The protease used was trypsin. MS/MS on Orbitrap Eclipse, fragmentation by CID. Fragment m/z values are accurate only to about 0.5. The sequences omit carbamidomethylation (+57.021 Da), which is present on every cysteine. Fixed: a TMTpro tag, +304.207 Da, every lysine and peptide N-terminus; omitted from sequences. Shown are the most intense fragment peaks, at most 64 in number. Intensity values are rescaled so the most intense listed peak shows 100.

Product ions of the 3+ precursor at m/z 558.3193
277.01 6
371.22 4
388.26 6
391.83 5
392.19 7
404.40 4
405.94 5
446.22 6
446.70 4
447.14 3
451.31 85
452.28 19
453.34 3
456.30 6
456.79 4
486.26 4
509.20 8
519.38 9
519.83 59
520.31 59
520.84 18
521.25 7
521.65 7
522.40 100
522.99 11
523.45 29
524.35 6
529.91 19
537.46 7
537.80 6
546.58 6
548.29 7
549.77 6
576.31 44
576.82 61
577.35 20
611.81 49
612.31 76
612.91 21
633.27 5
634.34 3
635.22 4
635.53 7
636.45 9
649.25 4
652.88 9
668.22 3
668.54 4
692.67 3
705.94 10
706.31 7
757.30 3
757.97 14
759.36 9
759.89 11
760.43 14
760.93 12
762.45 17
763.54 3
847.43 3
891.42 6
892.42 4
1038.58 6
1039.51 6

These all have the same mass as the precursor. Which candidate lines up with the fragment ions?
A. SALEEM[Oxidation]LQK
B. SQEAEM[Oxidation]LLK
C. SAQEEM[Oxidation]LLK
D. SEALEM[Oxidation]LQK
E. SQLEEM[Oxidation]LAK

Answer: E
The number of matched b and y ions is 5 for A, 5 for B, 2 for C, 5 for D and 13 for E.

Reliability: very strong
Fragment annotation:
m/z 391.83: y4²⁺
m/z 446.22: b5²⁺
m/z 451.31: y1
m/z 452.28: y1 iso1
m/z 456.30: y5²⁺
m/z 519.83: b6²⁺
m/z 520.31: b2
m/z 522.40: y2
m/z 576.31: b7²⁺
m/z 612.31: b8²⁺
m/z 635.53: y3
m/z 762.45: b4
m/z 763.54: b4 iso1
m/z 891.42: b5
m/z 892.42: b5 iso1
m/z 1038.58: b6